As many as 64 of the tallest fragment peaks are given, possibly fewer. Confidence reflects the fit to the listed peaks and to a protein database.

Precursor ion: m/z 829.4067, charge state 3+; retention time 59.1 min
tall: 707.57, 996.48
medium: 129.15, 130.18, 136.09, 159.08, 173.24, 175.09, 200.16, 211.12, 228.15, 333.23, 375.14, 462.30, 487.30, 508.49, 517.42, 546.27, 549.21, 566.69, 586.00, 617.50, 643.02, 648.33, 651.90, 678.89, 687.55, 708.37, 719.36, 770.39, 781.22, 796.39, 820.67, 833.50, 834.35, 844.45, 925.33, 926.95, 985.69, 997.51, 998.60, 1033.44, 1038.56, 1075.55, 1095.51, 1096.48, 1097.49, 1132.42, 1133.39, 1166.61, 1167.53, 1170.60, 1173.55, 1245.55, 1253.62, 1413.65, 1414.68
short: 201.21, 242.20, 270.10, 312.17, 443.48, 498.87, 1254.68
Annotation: y1 at 175.09 | y3 at 333.23 | y4 at 462.30 | y5 at 549.21 | y6 at 648.33 | y7 at 719.36 | y8 at 833.50 | y9 at 996.48 | y9++ at 498.87 | y10 at 1095.51 | y11 at 1166.61 | y12 at 1253.62 | b2 at 228.15 | b10 at 1033.44 | b10++ at 517.42 | b11 at 1132.42 | b11++ at 566.69 | b12++ at 617.50 | b2-NH3 at 211.12 | b13-H2O++ at 651.90 | b14-H2O++ at 687.55 | a2 at 200.16 | imm(Y) at 136.09 | y8 M+1 at 834.35 | y9 M+1 at 997.51 | y10 M+1 at 1096.48 | b11 M+1 at 1133.39 | y11 M+1 at 1167.53 | y12 M+1 at 1254.68
Best candidate: NIKESASSSEVTSAVYNAVSEGTR (confidence 99%)
Formula: C102H168N30O42
Calculated mass: 2485.1932 Da
Error: +2.0 ppm
Explained intensity: 46%
Protein match: Zinc transporter ZIP6 (Slc39a6, Q8C145)

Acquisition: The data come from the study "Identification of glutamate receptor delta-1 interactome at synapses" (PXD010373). The biological source of the sample is Mus musculus. Conditions of this sample: strain: Swiss; material: brain synaptic membrane fraction; time: postnatal day 15; extract: immunoprecipitation, on-bead tryptic digest. The protease here was trypsin. Run on Orbitrap Fusion Lumos, fragmented with HCD. Fragment masses are of low resolution, good to about 0.5 m/z.